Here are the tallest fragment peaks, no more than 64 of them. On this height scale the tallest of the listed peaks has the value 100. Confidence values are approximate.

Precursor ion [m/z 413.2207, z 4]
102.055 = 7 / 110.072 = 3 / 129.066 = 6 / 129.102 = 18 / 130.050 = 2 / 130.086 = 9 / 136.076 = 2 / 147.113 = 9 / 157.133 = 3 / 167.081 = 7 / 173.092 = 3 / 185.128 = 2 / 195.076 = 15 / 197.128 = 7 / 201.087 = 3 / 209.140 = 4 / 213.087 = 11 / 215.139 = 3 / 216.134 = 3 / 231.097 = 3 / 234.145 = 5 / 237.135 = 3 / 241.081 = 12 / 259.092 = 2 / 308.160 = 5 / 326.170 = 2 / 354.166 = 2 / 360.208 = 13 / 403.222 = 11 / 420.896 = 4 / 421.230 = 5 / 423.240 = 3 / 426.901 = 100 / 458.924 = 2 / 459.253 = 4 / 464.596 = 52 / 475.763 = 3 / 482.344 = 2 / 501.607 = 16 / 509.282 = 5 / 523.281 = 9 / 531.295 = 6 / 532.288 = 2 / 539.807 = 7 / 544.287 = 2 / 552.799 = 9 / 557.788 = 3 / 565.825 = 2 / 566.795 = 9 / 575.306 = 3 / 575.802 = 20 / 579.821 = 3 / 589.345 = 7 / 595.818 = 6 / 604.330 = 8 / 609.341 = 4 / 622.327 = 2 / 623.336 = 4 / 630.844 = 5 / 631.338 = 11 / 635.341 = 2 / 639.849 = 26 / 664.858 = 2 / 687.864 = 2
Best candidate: EEIAEYRRQLQSK
Estimated confidence: 99%
PTMs: none
Error: +0.2 ppm
Intensity explained: 63%
Backbone bonds with an ion: 6 of 12
Protein: Neurofilament medium polypeptide (NEFM, P07197)
Taxon: Homo sapiens
Peak labels: 102.055 a1; 129.102 y1-H2O; 130.086 y1-NH3; 136.076 Imm-Y; 147.113 y1; 157.133 internal IA-CO; 173.092 y3-NH3(2+); 185.128 internal IA; 201.087 internal AE; 216.134 y2-H2O; 231.097 a2; 234.145 y2; 241.081 b2-H2O; 259.092 b2; 354.166 b3-H2O; 360.208 y8(3+); 403.222 y9(3+); 426.901 y10(3+); 464.596 y11(3+); 531.295 y8-NH3(2+); 539.807 y8(2+); 595.818 y9-NH3(2+); 604.330 y9(2+); 630.844 y10-H2O(2+); 631.338 y10-NH3(2+); 639.849 y10(2+)

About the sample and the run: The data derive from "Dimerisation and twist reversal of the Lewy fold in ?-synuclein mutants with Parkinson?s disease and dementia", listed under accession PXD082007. Species sampled: Homo sapiens. Sample details: material: brain; extract: sarkosyl-insoluble fraction; clinical group: Parkinson's disease; method: label-free LC-MS/MS, Q Exactive Plus. Proteins were digested with trypsin. Fragmented using HCD.